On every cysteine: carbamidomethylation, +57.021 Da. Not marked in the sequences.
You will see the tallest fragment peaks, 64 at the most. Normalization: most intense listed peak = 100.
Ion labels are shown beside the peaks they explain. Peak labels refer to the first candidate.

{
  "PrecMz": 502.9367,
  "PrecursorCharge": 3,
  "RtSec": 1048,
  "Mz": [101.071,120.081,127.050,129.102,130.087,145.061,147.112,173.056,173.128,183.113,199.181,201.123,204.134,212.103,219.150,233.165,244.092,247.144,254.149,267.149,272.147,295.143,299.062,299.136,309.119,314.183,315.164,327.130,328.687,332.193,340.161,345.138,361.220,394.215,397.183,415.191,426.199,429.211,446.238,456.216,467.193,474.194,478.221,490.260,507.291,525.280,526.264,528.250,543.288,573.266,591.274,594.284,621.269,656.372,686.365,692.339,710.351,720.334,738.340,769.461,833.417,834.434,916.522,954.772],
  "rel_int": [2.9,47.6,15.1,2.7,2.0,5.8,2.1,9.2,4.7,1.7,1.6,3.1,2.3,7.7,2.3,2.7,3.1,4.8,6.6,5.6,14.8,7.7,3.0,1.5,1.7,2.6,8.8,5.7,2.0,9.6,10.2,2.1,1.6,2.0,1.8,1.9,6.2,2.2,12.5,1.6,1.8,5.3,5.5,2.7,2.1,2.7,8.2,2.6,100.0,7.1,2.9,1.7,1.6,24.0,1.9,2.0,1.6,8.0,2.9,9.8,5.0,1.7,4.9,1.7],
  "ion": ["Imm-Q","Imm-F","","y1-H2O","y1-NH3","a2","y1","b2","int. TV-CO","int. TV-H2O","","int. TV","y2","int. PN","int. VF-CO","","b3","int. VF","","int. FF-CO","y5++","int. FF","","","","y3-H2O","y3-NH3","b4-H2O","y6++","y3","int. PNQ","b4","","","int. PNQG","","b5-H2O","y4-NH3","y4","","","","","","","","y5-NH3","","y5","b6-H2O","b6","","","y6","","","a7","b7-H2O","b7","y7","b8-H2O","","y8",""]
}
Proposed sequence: GDATVFFILPNQGK - 99%
Mods: none | Molecular formula: C70H107N17O20 | Monoisotopic mass: 1505.7878 Da | Precursor neutral mass: 1505.788 Da

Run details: The sample is from Homo sapiens. Enzymatic digestion was performed using trypsin. The fragments were produced by HCD.